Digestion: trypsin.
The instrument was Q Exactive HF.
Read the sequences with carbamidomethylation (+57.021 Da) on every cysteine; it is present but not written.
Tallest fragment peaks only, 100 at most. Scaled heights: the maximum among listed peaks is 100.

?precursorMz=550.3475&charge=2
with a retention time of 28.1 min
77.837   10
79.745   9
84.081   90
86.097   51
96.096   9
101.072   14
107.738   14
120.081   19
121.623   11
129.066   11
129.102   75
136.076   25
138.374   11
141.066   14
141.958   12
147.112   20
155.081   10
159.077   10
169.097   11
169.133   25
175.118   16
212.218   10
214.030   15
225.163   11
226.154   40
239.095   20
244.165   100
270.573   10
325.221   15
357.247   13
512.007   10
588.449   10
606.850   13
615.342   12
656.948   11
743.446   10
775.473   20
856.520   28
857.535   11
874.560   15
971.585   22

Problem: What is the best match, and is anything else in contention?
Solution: KPVGVYVLPK
Est. probability: 99%
Also possible: none in contention

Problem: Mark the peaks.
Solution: Imm-K-NH3 84.081, Imm-L/I 86.097, y1-H2O 129.102, Imm-Y 136.076, y1 147.112, b2 226.154, y2 244.165, b3 325.221, y3 357.247, b7 743.446, y7 775.473, b8 856.520, y9 971.585

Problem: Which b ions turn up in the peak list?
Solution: b2, b3, b7 and b8.